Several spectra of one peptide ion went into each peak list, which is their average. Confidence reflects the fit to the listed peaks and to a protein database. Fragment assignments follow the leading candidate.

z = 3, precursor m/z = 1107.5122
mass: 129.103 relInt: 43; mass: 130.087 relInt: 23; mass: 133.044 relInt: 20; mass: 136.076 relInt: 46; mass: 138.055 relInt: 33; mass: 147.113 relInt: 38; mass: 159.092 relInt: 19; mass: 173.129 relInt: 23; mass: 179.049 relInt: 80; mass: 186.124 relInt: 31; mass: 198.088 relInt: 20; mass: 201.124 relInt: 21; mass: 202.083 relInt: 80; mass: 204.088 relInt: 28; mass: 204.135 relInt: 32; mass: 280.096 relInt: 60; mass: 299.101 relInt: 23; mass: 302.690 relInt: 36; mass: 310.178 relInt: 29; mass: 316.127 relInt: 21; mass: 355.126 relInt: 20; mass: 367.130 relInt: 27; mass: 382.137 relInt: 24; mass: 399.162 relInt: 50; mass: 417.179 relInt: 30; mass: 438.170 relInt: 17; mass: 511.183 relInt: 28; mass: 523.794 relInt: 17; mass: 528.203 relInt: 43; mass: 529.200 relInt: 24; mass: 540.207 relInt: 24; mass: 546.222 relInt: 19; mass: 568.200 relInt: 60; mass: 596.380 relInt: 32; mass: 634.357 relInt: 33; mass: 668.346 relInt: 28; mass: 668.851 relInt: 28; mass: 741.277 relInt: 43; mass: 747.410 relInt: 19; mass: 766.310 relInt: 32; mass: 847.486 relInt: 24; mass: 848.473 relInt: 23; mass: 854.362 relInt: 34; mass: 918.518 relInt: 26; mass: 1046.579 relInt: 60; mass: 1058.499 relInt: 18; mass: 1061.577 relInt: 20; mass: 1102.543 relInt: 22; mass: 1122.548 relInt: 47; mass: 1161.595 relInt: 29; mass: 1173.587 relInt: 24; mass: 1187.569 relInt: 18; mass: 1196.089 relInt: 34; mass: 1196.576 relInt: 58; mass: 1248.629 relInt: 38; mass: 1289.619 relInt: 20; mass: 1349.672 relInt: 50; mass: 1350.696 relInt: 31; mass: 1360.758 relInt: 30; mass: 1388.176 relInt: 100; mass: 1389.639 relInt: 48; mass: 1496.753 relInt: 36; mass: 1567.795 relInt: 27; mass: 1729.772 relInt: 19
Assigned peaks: y1 +K 147.11, y2 +Y 310.18, y5 +PQV 634.36, y7 +GR 847.49, y8 +A 918.52, y9 +Q 1046.58, y9^2 523.79, y10 +D 1161.60, y11 +S 1248.63, y12 +T 1349.67, y13 +F 1496.75, y14 +A 1567.80, b2 +SN 202.08, b3 +N 316.13, b4 +T 417.18, b5 +E(na) 568.20, b7 +PT 766.31, y1-18 129.10, y1-17 130.09, y20-18^2 1102.54, b3-17 299.10, b4-18 399.16, a5 540.21, internal NTE(na) 367.13, imm. Y 136.08, imm. W 159.09, y12 13C 1350.70
Proposed sequence: SNNTEPTWFPDSQNLAFTSDQAGRPQVYK + a sodium ion in place of a proton (+21.982 Da) (site open) [99%]
Organism: Escherichia coli

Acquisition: The sample was sourced from Escherichia coli. The data were collected using HCD fragmentation.